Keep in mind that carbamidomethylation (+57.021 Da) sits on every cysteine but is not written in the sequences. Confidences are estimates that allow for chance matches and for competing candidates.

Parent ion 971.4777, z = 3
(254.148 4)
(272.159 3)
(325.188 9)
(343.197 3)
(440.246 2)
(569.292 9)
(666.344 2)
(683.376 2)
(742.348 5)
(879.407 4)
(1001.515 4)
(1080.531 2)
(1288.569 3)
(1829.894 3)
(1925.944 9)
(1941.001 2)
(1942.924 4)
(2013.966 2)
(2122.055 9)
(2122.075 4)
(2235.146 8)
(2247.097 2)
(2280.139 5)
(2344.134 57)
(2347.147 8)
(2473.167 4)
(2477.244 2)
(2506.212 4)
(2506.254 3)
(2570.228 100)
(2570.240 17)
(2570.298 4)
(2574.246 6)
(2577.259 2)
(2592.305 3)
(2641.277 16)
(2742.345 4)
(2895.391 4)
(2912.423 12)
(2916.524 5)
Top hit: GITAPEPSFSPAFGEAFLTLHPTM(ox)YSK
Estimated probability: 0.90
Not ruled out: n/a
Formula: C135H198N30O40S; Calculated monoisotopic mass: 2911.4102 Da; Precursor error: +0.4 ppm; Neutral mass: 2911.411 Da; Order taken from the database: G1-I2, F9-S10, P11-L20, P22-K27
What each peak is: 254.148 is b3-H2O, 272.159 is b3, 325.188 is b4-H2O, 343.197 is b4, 440.246 is b5, 569.292 is b6, 666.344 is b7, 742.348 is y6, 879.407 is y7, 1080.531 is y19++, 1925.944 is y17, 2247.097 is y20, 2280.139 is y21-CH4SO, 2344.134 is y21, 2473.167 is y22, 2570.228 is y23, 2577.259 is y24-CH4SO, 2641.277 is y24, 2742.345 is y25, 2912.423 is p

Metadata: The sample was obtained from Chryseobacterium nematophagum. Protein digestion was performed with trypsin. Data were collected on timsTOF HT.